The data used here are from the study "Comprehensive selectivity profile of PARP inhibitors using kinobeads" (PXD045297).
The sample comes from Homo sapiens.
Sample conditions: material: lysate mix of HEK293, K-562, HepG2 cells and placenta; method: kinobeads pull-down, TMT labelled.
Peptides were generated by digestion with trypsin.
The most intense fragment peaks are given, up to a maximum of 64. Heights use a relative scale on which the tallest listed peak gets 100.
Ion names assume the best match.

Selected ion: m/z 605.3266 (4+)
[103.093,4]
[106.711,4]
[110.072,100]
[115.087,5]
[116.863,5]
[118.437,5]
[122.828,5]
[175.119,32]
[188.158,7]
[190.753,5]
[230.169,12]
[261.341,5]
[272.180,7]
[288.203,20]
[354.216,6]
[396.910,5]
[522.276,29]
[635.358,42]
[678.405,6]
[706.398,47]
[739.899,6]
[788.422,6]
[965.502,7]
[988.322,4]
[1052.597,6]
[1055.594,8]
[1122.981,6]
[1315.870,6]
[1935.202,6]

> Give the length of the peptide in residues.
15 residues.

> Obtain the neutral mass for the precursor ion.
Evaluating 4 × (m/z − 1.00728) gives 2417.277 Da.

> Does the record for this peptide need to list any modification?
Affirmative: a TMT 6/10/11-plex tag on the N-terminus and a TMT 6/10/11-plex tag on K11.

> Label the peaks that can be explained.
m/z 175.12: y1 +R
m/z 288.20: y2 +L
m/z 739.90: y9^2
m/z 788.42: y10^2 +P
m/z 522.28: b2 +(+229.16)-YE
m/z 635.36: b3 +L
m/z 706.40: b4 +A
m/z 678.41: a4
m/z 110.07: immonium H
m/z 230.17: cleaved tag

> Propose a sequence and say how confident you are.
(+229.16)-YELAHPPEEWK(+229.16)YELR - 99%

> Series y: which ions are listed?
y1, y2, y9 and y10.

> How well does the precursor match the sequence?
Using the theoretical m/z of 605.3269, one obtains an error of -0.5 ppm.

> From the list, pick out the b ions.
b2, b3 and b4.